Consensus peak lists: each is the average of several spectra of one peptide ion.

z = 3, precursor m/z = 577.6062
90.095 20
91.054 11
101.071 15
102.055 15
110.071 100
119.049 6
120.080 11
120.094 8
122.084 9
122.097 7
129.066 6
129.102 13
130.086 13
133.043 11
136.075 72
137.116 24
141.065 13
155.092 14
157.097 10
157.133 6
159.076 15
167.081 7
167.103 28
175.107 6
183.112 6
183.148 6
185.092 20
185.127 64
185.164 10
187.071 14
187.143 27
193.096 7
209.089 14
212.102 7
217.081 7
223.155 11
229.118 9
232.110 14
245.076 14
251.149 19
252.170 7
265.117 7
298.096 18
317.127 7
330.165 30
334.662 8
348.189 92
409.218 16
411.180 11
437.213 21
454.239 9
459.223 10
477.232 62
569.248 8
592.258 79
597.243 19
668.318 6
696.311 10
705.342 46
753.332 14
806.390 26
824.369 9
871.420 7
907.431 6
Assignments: [(101.071, "internal-GA-28"), (102.055, "immonium E"), (110.071, "immonium H"), (129.066, "internal-GA"), (129.102, "internal-VG-28"), (133.043, "immonium C(cam)"), (136.075, "immonium Y"), (157.097, "internal-VG"), (159.076, "a2"), (185.127, "y1"), (187.071, "b2"), (217.081, "internal-DE-28"), (223.155, "internal-LH-28"), (229.118, "internal-LD"), (245.076, "internal-DE"), (251.149, "internal-LH"), (298.096, "internal-HC(cam)"), (317.127, "internal-C(cam)VG"), (330.165, "internal-TLD"), (348.189, "y2"), (409.218, "a4"), (411.180, "internal-LHC(cam)"), (437.213, "b4"), (459.223, "y3-18"), (477.232, "y3"), (569.248, "a5"), (592.258, "y4"), (597.243, "b5"), (668.318, "a6"), (696.311, "b6"), (705.342, "y5"), (753.332, "b7"), (806.390, "y6"), (824.369, "b8"), (907.431, "y7")]
ID: GELHC(cam)VGATTLDEYR(+10)
Confidence: confident, 99%
Theoretical neutral mass: 1729.7969 Da
Intensity explained: 73%
Backbone bonds with an ion: 12 of 14
Protein: Chaperone protein ClpB (clpB, P63284)
Position in protein: 306-320
Organism: Escherichia coli
Residues whose order the peaks leave open: G1-E2, L3-H4

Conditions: Sample organism: Escherichia coli. Fragmentation used: HCD.